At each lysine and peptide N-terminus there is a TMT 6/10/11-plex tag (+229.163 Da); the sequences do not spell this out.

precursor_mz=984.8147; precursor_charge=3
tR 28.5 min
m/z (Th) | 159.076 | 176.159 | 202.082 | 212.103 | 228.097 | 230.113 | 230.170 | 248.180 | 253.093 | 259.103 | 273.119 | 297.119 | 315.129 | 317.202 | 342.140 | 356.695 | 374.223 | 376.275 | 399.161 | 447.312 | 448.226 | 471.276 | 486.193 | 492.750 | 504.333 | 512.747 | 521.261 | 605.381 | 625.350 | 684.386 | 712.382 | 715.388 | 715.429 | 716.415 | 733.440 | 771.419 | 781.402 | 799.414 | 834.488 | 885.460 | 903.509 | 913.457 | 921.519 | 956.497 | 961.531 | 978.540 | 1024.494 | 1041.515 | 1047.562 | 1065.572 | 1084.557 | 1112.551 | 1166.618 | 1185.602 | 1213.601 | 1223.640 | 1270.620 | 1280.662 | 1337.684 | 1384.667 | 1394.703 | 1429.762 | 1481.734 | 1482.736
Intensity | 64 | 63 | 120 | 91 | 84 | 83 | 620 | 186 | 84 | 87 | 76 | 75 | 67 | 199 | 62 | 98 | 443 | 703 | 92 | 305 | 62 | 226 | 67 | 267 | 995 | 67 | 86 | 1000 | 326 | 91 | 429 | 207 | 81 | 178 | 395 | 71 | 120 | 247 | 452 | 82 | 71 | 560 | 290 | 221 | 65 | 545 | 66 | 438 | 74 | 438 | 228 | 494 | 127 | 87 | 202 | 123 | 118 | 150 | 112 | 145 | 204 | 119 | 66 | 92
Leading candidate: SGPPGSSNAGATGNSSGGGGTSGSTQTGAK
Conf.: firm, 99%
Close rivals: none in contention
PTMs: only the fixed ones | Molecular formula: C111[13C]8H196N36[15N]2O49 | Calculated monoisotopic mass: 2951.4222 Da | Cleavages seen: 27 of 29 | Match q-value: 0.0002 | Organism: Drosophila melanogaster | Order taken from the database: P4-G5, A9-G10
Fragment annotation: y1 at 376.28, y2 at 447.31, y3 at 504.33, y4 at 605.38, y5 at 733.44, y6 at 834.49, y7 at 921.52, y8 at 978.54, y9 at 1065.57, y10 at 1166.62, y11 at 1223.64, y12 at 1280.66, y13 at 1337.68, y14 at 1394.70, y15 at 1481.73, b1 at 317.20, b2 at 374.22, b3 at 471.28, b5 at 625.35, b6 at 712.38, b7 at 799.41, b8 at 913.46, b10 at 1041.52, b11 at 1112.55, b12 at 1213.60, b13 at 1270.62, b14 at 1384.67, y5-18 at 715.43, y5-17 at 716.42, y7-18 at 903.51, y9-18 at 1047.56, b7-18 at 781.40, b10-17 at 1024.49, a6 at 684.39, a7 at 771.42, a8 at 885.46, a11 at 1084.56, a12 at 1185.60, int(TG) at 159.08, int(SN) at 202.08, int(TQ-18) at 212.10, int(TQ) at 230.11, int(GNS) at 259.10, int(SNA) at 273.12, intact tag at 230.17, y15 isotope at 1482.74

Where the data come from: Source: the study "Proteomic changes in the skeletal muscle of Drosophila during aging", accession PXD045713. The sample is from Drosophila melanogaster. Conditions of this sample: run type: fraction series; strain: w1118; material: thorax (skeletal muscle), male; mixed conditions: age 1 week and 8 weeks; fraction: 9. The digestion used trypsin. Recorded with HCD fragmentation (instrument: Orbitrap Fusion).